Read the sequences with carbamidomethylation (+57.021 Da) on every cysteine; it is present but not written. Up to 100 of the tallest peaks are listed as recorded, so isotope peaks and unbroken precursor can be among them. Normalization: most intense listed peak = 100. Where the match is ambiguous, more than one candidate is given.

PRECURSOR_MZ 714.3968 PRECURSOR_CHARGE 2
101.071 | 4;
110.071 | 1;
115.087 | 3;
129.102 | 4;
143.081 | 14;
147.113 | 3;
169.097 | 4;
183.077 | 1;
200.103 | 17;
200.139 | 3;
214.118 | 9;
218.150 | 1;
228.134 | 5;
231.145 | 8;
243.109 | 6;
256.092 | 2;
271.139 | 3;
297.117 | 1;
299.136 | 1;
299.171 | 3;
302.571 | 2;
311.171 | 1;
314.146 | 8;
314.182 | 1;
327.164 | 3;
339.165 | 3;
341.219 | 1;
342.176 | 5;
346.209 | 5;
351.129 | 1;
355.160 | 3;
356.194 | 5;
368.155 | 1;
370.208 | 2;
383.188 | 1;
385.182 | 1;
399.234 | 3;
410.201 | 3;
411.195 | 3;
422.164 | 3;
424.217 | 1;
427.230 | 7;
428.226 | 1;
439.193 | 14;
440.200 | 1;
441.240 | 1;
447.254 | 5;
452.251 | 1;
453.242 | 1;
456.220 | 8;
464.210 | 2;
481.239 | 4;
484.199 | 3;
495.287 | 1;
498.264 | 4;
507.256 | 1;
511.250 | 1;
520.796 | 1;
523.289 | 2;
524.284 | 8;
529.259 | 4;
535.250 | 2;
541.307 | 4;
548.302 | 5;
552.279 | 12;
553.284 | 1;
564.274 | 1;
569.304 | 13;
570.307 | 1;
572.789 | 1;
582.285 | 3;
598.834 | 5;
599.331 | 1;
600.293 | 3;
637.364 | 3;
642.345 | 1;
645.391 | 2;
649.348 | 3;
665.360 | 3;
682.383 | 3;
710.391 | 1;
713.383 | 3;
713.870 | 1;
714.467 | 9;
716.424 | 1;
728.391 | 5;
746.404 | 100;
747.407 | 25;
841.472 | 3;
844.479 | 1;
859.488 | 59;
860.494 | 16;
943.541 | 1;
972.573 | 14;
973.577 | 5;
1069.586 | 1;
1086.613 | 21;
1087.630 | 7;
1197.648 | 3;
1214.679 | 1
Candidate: AAAQNIIPTTTGAAK (very high)
Monoisotopic mass: 1426.7780 Da
Error: +0.7 ppm
Share of listed intensity explained: 78%
Cleavages seen: 12 of 14
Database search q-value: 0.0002
Protein's organism: Frankia alni
Neutral mass: 1426.779 Da
Ion assignments: 147.113 = y1, 218.150 = y2, 346.209 = y4, 447.254 = y5, 548.302 = y6, 649.348 = y7, 746.404 = y8, 859.488 = y9, 972.573 = y10, 1086.613 = y11, 1214.679 = y12, 143.081 = b2, 214.118 = b3, 342.176 = b4, 456.220 = b5, 569.304 = b6, 682.383 = b7, 129.102 = y1-H2O, 200.139 = y2-H2O, 728.391 = y8-H2O, 841.472 = y9-H2O, 1069.586 = y11-NH3, 1197.648 = y12-NH3, 598.834 = y12-H2O(2+), 439.193 = b5-NH3, 552.279 = b6-NH3, 665.360 = b7-NH3, 115.087 = a2, 314.182 = a4, 428.226 = a5, 541.307 = a6, 200.103 = internal AQ, 228.134 = internal NI, 243.109 = internal QN, 271.139 = internal AAQ, 314.146 = internal AQN, 341.219 = internal NII, 356.194 = internal QNI, 385.182 = internal AAQN, 427.230 = internal AQNI, 529.259 = internal PTTTGA, 101.071 = imm(Q), 440.200 = b5-NH3+i, 553.284 = b6-NH3+i, 570.307 = b6+i, 599.331 = y12-H2O(2+)+i, 747.407 = y8+i, 860.494 = y9+i, 973.577 = y10+i

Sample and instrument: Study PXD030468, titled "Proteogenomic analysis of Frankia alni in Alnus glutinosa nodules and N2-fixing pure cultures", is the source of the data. The sample derives from Frankia alni. Recorded for this sample: strain: ACN14a. Peptides were generated by digestion with trypsin. Mass spectrometer: Q Exactive HF.